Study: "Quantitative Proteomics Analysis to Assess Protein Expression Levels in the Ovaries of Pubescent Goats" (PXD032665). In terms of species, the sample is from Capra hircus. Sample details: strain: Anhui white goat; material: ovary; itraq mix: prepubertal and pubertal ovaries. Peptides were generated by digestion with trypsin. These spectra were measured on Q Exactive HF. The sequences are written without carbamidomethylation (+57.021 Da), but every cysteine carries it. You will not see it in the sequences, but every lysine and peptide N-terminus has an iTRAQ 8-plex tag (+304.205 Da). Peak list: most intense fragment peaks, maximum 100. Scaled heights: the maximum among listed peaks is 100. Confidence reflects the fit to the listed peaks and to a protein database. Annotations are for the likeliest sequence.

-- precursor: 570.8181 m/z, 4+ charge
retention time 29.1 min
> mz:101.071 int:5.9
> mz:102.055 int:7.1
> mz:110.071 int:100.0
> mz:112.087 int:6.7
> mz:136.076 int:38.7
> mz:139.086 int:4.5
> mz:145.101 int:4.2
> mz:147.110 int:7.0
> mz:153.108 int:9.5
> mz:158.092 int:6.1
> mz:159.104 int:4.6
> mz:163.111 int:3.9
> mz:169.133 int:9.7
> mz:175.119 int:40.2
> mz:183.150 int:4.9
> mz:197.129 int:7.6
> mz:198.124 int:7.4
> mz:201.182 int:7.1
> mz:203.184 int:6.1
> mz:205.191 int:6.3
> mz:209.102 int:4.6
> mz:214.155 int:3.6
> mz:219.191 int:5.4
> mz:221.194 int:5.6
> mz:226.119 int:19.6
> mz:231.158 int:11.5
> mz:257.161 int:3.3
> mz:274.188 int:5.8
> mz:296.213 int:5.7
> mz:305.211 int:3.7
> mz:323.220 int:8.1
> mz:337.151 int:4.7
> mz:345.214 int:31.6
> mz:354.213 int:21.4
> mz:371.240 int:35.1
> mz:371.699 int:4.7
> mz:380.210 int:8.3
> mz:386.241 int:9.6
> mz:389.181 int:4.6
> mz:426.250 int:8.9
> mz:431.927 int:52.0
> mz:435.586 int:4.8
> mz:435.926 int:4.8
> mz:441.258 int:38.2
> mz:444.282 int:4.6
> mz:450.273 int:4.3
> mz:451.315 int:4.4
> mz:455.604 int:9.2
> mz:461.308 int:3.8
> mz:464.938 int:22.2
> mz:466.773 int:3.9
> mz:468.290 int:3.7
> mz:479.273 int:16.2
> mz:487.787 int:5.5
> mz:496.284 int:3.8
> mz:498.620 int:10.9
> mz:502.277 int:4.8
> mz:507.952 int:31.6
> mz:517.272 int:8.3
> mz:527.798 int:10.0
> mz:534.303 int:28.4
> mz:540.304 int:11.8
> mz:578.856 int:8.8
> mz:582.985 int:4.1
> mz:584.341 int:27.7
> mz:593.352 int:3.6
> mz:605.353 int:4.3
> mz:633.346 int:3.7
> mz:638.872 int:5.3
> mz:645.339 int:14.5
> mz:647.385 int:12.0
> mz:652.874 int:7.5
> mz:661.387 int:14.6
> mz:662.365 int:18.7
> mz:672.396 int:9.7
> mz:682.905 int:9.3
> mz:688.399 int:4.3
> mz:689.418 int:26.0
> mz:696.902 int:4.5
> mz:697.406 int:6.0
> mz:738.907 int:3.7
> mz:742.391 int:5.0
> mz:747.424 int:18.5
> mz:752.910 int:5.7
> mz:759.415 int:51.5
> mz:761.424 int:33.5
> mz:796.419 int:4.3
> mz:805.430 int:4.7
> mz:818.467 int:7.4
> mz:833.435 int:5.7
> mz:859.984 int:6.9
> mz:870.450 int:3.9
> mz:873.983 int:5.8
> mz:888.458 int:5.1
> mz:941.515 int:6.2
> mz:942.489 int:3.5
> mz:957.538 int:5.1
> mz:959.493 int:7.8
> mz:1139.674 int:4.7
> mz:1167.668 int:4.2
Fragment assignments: 175.119 [y1]; 274.188 [y2]; 371.240 [y3]; 534.303 [y4]; 662.365 [y5]; 759.415 [y6]; 380.210 [y6^2]; 888.458 [y7]; 959.493 [y8]; 796.419 [y13^2]; 461.308 [b1]; 231.158 [b1^2]; 689.418 [b3]; 345.214 [b3^2]; 818.467 [b4]; 487.787 [b5^2]; 661.387 [b8^2]; 441.258 [b8^3]; 696.902 [b9^2]; 464.938 [b9^3]; 761.424 [b10^2]; 507.952 [b10^3]; 540.304 [b11^3]; 873.983 [b12^2]; 582.985 [b12^3]; 158.092 [y1-NH3]; 257.161 [y2-NH3]; 354.213 [y3-NH3]; 517.272 [y4-NH3]; 645.339 [y5-NH3]; 742.391 [y6-NH3]; 371.699 [y6-NH3^2]; 870.450 [y7-H2O]; 672.396 [b3-NH3]; 957.538 [b5-NH3]; 479.273 [b5-NH3^2]; 527.798 [b6-NH3^2]; 1167.668 [b7-NH3]; 584.341 [b7-NH3^2]; 652.874 [b8-NH3^2]; 688.399 [b9-NH3^2]; 752.910 [b10-NH3^2]; 169.133 [int. PV-CO]; 197.129 [int. PV]; 198.124 [int. PQ-CO]; 209.102 [int. HA]; 226.119 [int. PQ]; 389.181 [int. PQY]; 496.284 [int. ERPI]; 101.071 [immonium Q]; 102.055 [immonium E]; 110.071 [immonium H]; 112.087 [immonium R-NH3]; 136.076 [immonium Y]; 305.211 [tag ion]; 697.406 [b9^2 isotope]
Assignment: RLDERPIHAEPQYPVR 99%
Mods: only the fixed ones
Formula: C94[13C]7H162N31[15N]O28
Precursor error: -0.4 ppm
Intensity explained: 73%
Bond coverage: 12 of 15
Measured neutral mass: 2279.243 Da